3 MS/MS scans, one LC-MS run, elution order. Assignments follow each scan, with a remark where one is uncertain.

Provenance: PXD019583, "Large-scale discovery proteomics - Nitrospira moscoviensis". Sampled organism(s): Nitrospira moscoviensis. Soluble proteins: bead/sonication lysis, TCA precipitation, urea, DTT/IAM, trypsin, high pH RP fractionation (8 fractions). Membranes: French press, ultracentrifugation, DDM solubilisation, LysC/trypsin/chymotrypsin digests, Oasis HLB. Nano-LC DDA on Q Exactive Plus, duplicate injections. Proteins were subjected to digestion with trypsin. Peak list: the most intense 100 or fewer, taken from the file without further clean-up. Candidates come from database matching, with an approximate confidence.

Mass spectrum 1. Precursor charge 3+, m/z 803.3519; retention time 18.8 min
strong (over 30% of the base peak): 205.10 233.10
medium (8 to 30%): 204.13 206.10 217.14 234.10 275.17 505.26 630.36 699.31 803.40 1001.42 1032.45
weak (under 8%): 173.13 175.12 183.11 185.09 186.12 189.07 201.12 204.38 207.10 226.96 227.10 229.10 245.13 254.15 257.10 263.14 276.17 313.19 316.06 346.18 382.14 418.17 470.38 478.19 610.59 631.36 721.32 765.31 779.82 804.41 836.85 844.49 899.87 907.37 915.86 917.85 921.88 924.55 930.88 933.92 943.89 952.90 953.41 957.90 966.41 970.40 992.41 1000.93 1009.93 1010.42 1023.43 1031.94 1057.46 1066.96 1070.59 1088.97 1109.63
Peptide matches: {"TMISAGGYADTRPVESNDTEAGK with a calcium ion in place of two protons (+37.947 Da); the site is not settled": "tentative"}
Matched peaks: y2 204.13, y3 275.17, y5 505.26, y13^2 721.32, y18^2 952.90, y20^2 1031.94, b2 233.10, b3 346.18, y2-H2O 186.12, y20-NH3^2 1023.43, b18-NH3^2 943.89, a2 205.10, int(IS-CO) 173.13, int(IS-H2O) 183.11, int(IS) 201.12, int(MI-CO) 217.14, int(MI) 245.13, a2 isotope 206.10, b2 isotope 234.10, y18^2 isotope 953.41, y20^2 isotope 1032.45

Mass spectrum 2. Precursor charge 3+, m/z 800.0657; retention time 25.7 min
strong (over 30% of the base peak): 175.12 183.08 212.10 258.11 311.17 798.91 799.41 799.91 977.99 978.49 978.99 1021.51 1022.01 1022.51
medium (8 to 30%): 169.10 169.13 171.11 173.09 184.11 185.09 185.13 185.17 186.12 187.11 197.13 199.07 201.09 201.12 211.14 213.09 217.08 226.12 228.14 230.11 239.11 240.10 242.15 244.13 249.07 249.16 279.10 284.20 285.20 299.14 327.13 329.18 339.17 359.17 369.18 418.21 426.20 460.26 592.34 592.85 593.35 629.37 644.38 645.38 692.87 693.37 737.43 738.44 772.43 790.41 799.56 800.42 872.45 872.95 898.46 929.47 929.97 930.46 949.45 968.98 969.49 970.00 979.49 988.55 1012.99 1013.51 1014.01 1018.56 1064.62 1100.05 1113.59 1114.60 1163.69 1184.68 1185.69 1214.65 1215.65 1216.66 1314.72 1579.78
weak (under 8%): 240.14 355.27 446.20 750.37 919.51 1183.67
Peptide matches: {"EAGVSPNFPDTSLSNRD(-h2o)VAGGGLR": "tentative", "EAGVSPNFPDT(-h2o)SLSNRDVAGGGLR": "speculative", "EAGVSPNFPDTS(-h2o)LSNRDVAGGGLR": "speculative", "EAGVSPNFPDTSLS(-h2o)NRDVAGGGLR": "speculative"}
The site of the modification is ambiguous.
Source protein: Peptidoglycan-associated protein (pal, A0A0K2GHI3)
Taxon: Nitrospira moscoviensis
Matched peaks (best match): y1 175.12, y7 629.37, y14^2 692.87, y17^2 872.45, y18^2 929.47, y19^2 977.99, y20^2 1021.51, b2 201.09, b3 258.11, y16-NH3 1579.78, y19-H2O^2 968.98, y19-NH3^2 969.49, y20-NH3^2 1012.99, b2-H2O 183.08, b3-H2O 240.10, b4-H2O 339.17, b5-H2O 426.20, a2 173.09, a3 230.11, int(GVS-H2O) 226.12, int(AGV) 228.14, int(GVS) 244.13, int(SPN) 299.14, int(PNF) 359.17, int(SPNF) 446.20, y14^2 isotope 693.37, y17^2 isotope 872.95, y18^2 isotope 929.97, y19-NH3^2 isotope 970.00, y19^2 isotope 978.49, y19^2 2nd isotope 978.99, y19^2 3rd isotope 979.49, y20^2 isotope 1022.01, y20^2 2nd isotope 1022.51

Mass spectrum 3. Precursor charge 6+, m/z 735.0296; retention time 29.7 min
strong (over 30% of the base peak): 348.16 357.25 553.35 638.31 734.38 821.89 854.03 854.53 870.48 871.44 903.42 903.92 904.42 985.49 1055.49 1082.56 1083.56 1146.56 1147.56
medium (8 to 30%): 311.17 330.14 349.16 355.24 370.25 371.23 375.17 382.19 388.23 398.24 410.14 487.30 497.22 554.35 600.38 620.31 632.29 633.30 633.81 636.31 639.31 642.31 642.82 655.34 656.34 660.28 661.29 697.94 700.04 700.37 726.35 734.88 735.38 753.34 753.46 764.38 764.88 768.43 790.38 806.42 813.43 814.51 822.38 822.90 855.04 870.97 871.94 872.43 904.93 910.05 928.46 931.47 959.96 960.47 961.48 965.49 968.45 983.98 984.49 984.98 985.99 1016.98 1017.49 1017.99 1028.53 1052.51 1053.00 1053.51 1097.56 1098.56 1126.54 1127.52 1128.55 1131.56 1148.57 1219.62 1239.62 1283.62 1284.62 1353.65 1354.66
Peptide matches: {"NM(ox)LSPAANFQARPTKN(deam)DHIEVWYTHLNLASSKDNWYR": "speculative", "NM(ox)LSPAANFQARPTKNDHIEVWYTHLNLASSKDNWYR via the M+1 peak": "speculative", "NM(ox)LSPAAN(deam)FQARPTKNDHIEVWYTHLNLASSKDNWYR": "speculative", "NM(ox)LSPAANFQ(deam)ARPTKNDHIEVWYTHLNLASSKDNWYR": "speculative"}
A deamidated peptide is hard to tell from a heavier isotope of the unmodified one.
Source protein: Alginate export domain-containing protein (NITMOv2_4425, A0A0K2GIM6)
Taxon: Nitrospira moscoviensis
Matched peaks (best match): y4 638.31, y5 753.34, y7 968.45, y8 1055.49, y9 1126.54, y10 1239.62, y10^2 620.31, y11 1353.65, b3 375.17, b30^3 1146.56, b3-CH4SO 311.17, b15-H2O^2 813.43, b16-NH3^2 871.44, b17-H2O^2 928.46, y4 isotope 639.31, b16-NH3^2 isotope 871.94, b16-NH3^2 2nd isotope 872.43, y11 isotope 1354.66